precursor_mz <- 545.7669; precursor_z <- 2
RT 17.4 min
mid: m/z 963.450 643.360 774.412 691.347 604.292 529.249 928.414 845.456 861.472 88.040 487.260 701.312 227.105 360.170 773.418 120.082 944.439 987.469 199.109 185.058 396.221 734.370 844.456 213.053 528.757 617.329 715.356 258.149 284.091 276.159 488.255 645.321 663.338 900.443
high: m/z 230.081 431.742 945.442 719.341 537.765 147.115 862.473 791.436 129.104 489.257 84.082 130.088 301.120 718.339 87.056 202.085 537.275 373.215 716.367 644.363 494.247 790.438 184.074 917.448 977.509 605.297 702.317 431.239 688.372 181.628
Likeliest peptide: NDAFRNPEK (almost certain)
Formula: C46H71N15O16
Precursor mass error: -1.0 ppm
Backbone bonds with an ion: 7 of 8
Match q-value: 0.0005
Measured neutral mass: 1089.519 Da
Residues whose order the peaks leave open: N1-D2
Identified fragments:
230.081 → b2
147.115 → y1
129.104 → y1-H2O
84.082 → Imm-K-NH3
130.088 → y1-NH3
301.120 → b3
718.339 → b6
87.056 → a1
202.085 → a2
373.215 → y3
790.438 → y6
431.239 → y7^2
643.360 → y5
604.292 → b5
861.472 → y7
88.040 → Imm-D
487.260 → y4
701.312 → b6-NH3
120.082 → Imm-F
944.439 → b8
844.456 → y7-NH3
213.053 → b2-NH3
258.149 → y2-H2O
284.091 → b3-NH3
276.159 → y2

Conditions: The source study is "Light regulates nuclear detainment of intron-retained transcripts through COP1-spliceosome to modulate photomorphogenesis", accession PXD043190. The sample was taken from Arabidopsis thaliana. Experimental condition: genotype: DCS3 overexpression (HA tag); treatment: immunoprecipitation bait DCS3 (HA tag). The protease used was trypsin. Run on Orbitrap Fusion, fragmented with HCD.